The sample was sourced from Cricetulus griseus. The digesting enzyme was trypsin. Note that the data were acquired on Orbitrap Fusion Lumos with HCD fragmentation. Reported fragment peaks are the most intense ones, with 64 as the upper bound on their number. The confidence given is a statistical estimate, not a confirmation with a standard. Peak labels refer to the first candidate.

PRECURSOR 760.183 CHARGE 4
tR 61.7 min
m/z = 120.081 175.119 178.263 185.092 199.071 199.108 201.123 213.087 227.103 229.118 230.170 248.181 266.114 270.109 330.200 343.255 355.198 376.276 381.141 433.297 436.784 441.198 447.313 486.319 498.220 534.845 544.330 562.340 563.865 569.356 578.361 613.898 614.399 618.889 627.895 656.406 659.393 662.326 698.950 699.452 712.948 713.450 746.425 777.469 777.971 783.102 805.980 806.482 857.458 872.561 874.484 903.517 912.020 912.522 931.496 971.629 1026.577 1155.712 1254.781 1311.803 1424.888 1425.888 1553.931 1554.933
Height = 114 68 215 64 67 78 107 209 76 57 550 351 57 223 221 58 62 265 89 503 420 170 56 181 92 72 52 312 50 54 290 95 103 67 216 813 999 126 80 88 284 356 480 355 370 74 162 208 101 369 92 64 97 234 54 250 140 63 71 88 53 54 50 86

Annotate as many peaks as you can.
185.092 is PS internal, 199.108 is PE-CO internal, 201.123 is DI-CO internal, 213.087 is PD internal, 227.103 is PE internal, 229.118 is DI internal, 230.170 is whole tag, 270.109 is GPD internal, 330.200 is y4(2+), 343.255 is b1, 376.276 is y1, 433.297 is y2, 436.784 is b4(2+), 441.198 is PDID internal, 486.319 is b5(2+), 534.845 is b6(2+), 544.330 is y3-H2O, 562.340 is y3, 569.356 is b7-H2O(2+), 578.361 is b7(2+), 618.889 is b8-H2O(2+), 627.895 is b8(2+), 656.406 is b9(2+), 659.393 is y4, 712.948 is b10(2+), 713.450 is b10(2+) iso1, 746.425 is y5, 777.469 is b11(2+), 777.971 is b11(2+) iso1, 805.980 is b12(2+), 806.482 is b12(2+) iso1, 857.458 is y6-NH3, 872.561 is b4, 874.484 is y6, 912.020 is b14(2+), 971.629 is b5, 1155.712 is b7, 1254.781 is b8, 1311.803 is b9, 1424.888 is b10, 1425.888 is b10 iso1, 1553.931 is b11, 1554.933 is b11 iso1

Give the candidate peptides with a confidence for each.
(+229.16)-IK(+229.16)GDVPSVGLEGPDIDLQSPEGK(+229.16) [99%]

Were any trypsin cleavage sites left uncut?
After K2; 1 in total.

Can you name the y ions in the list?
y1, y2, y3, y4, y5 and y6.